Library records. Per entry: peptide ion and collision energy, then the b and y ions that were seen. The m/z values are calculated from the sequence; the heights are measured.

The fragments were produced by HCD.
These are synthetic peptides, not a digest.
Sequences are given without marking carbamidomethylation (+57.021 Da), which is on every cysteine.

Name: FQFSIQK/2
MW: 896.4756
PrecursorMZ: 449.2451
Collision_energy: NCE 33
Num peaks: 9
147.113 86 y1
275.171 54 y2
276.134 66 b2
388.255 23 y3
423.203 4 b3
475.287 43 y4
510.235 2 b4
622.356 100 y5
750.414 14 y6

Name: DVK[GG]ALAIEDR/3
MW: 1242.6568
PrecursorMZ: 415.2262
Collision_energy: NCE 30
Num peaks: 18
175.119 37 y1
215.103 10 b2
229.124 2 b3^2+
264.642 1 b4^2+
266.640 7 y4^2+
290.146 37 y2
356.703 2 b6^2+
413.245 2 b7^2+
419.188 100 y3
457.241 14 b3
515.288 5 y8^2+
528.278 17 b4
532.273 72 y4
603.310 91 y5
641.362 9 b5
712.399 9 b6
716.394 15 y6
787.431 9 y7

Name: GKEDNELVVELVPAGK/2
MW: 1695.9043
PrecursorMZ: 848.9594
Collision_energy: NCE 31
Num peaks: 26
147.113 4 y1
186.124 10 b2
204.134 12 y2
275.171 5 y3
315.166 4 b3
372.224 100 y4
430.193 5 b4
471.293 8 y5
544.236 2 b5
584.377 4 y6
673.279 4 b6
713.419 7 y7
786.363 5 b7
812.488 13 y8
820.449 2 y15^2+
885.431 11 b8
911.556 10 y9
984.500 8 b9
1024.640 6 y10
1113.542 7 b10
1153.683 3 y11
1226.626 10 b11
1267.726 3 y12
1325.695 20 b12
1382.753 3 y13
1511.795 4 y14

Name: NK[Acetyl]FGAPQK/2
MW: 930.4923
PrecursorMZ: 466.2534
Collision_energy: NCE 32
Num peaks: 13
147.113 14 y1
275.171 3 y2
285.156 37 b2
372.224 48 y3
409.232 4 y7^2+
432.224 6 b3
443.261 5 y4
489.246 2 b4
500.283 24 y5
560.283 3 b5
647.351 100 y6
657.336 10 b6
817.457 4 y7

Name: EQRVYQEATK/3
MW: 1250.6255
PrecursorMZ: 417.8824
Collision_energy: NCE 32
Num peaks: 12
147.113 100 y1
248.160 62 y2
258.108 8 b2
319.198 57 y3
414.210 16 b3
448.240 49 y4
497.769 18 y8^2+
513.278 13 b4
561.799 7 y9^2+
576.299 20 y5
676.341 21 b5
739.362 8 y6

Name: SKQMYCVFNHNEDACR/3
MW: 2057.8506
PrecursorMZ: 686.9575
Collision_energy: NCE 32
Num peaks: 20
175.119 32 y1
216.134 88 b2
344.193 60 b3
406.187 91 y3
451.183 29 y7^2+
475.233 16 b4
508.204 22 y8^2+
521.214 35 y4
581.738 28 y9^2+
631.273 18 y10^2+
650.256 29 y5
711.288 52 y11^2+
764.299 89 y6
792.820 59 y12^2+
858.340 55 y13^2+
901.358 69 y7
1015.401 69 y8
1162.469 100 y9
1261.538 29 y10
1421.568 25 y11

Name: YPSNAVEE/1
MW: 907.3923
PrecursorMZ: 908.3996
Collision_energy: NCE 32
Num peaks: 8
261.123 37 b2
277.103 8 y2
348.155 24 b3
462.198 40 b4
533.235 100 b5
632.304 59 b6
745.336 26 y7
761.346 22 b7

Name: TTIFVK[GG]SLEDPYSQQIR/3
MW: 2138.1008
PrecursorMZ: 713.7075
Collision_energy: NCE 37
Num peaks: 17
175.119 8 y1
203.103 19 b2
288.203 5 y2
316.187 5 b3
416.262 6 y3
446.238 6 y7^2+
463.255 3 b4
544.320 11 y4
631.352 40 y5
789.400 1 y12^2+
794.416 22 y6
891.468 100 y7
1006.495 14 y8
1135.538 12 y9
1248.622 8 y10
1335.654 15 y11
1577.792 2 y12

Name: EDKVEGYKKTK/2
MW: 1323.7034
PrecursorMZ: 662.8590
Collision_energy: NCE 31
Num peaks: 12
147.113 29 y1
248.160 58 y2
373.172 39 b3
376.255 25 y3
472.240 58 b4
540.824 97 y9^2+
589.806 31 b10^2+
598.338 45 y10^2+
724.435 58 y6
853.478 100 y7
952.546 58 y8
1077.557 20 b9

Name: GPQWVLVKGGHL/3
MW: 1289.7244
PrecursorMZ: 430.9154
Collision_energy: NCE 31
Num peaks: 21
132.102 13 y1
155.081 53 b2
256.153 17 y5^2+
269.161 26 y2
283.140 20 b3
305.687 13 y6^2+
326.182 8 y3
362.229 32 y7^2+
383.204 62 y4
411.763 26 y8^2+
469.219 7 b4
483.282 6 b9^2+
504.803 32 y9^2+
511.299 100 y5
568.288 16 b5
568.832 13 y10^2+
610.367 71 y6
617.359 14 y11^2+
681.372 6 b6
723.451 82 y7
822.520 36 y8

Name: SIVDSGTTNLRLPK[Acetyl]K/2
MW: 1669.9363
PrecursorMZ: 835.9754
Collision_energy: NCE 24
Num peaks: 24
147.113 7 y1
201.123 33 b2
300.192 5 b3
414.271 45 y3
415.219 7 b4
502.251 14 b5
527.355 15 y4
585.354 3 y10^2+
628.870 100 y11^2+
683.456 17 y5
686.383 39 y12^2+
735.917 84 y13^2+
762.923 6 b14^2+
796.540 5 y6
910.583 12 y7
1011.631 19 y8
1112.679 6 y9
1144.596 18 b11
1169.700 28 y10
1256.732 19 y11
1257.680 48 b12
1371.759 35 y12
1470.828 13 y13
1524.838 6 b14

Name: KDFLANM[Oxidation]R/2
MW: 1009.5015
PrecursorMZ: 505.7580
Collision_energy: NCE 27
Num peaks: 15
175.119 5 y1
244.129 37 b2
310.663 1 y5^2+
322.154 3 y2
384.197 3 y6^2+
391.198 16 b3
436.197 18 y3
504.282 15 b4
507.234 69 y4
575.319 6 b5
620.318 41 y5
689.362 1 b6
767.387 70 y6
836.397 1 b7
882.414 100 y7

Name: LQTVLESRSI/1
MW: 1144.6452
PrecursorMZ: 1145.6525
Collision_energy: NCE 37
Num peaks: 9
242.150 61 b2
343.198 59 b3
375.235 9 y3
442.266 17 b4
462.267 51 y4
591.310 6 y5
927.526 20 b8
1014.558 11 b9
1032.568 100 y9

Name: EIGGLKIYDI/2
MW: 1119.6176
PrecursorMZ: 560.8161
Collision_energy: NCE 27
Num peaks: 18
132.102 51 y1
243.134 25 b2
247.129 60 y2
356.224 8 b7^2+
357.177 3 b4
410.192 8 y3
470.261 2 b5
496.295 1 y9^2+
523.276 2 y4
598.356 3 b6
651.371 23 y5
711.440 10 b7
764.455 7 y6
821.477 9 y7
874.503 12 b8
878.498 100 y8
989.530 23 b9
991.582 1 y9